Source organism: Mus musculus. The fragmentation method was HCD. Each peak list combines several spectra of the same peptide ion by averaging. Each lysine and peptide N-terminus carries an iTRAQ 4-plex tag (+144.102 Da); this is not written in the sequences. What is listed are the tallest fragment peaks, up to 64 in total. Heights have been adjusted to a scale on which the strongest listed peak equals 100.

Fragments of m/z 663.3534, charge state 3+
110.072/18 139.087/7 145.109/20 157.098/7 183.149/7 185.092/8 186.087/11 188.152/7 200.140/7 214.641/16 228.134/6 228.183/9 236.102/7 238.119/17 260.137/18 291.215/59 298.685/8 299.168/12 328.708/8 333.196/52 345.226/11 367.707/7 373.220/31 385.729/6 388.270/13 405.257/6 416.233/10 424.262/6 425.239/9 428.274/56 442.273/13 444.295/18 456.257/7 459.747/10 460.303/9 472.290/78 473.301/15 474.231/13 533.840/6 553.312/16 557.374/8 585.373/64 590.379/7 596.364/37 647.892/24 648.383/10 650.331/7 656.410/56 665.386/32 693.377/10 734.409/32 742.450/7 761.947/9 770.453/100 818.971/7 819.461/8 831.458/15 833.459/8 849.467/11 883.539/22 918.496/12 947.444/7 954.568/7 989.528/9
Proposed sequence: DLVLANLASPSS(ph)PAHK (near certain)
Bond coverage: 12 of 15
From protein: Telomeric repeat-binding factor 2 (Terf2, O35144)
Location: 356-371
Organism: Mus musculus
What each peak is:
* 770.45 = b6
* 472.29 = b3
* 585.37 = b4
* 291.22 = y1
* 656.41 = b5
* 428.27 = y2
* 333.20 = y5-H3PO4^2+
* 596.36 = y4
* 665.39 = y5-H3PO4
* 373.22 = b2
* 883.54 = b7
* 145.11 = cleaved tag
* 444.30 = a3
* 110.07 = H immonium
* 260.14 = b1
* 214.64 = y2^2+
* 473.30 = b3 iso1
* 474.23 = y7^2+
* 299.17 = internal LAN
* 186.09 = internal AN
* 849.47 = y7-H3PO4
* 345.23 = a2
* 425.24 = y7-H3PO4^2+
* 298.69 = y4^2+
* 185.09 = internal SP
* 557.37 = a4
* 742.45 = a6
* 947.44 = y7
* 157.10 = internal SP-CO
* 200.14 = internal NL-CO
* 954.57 = b8
* 228.13 = internal NL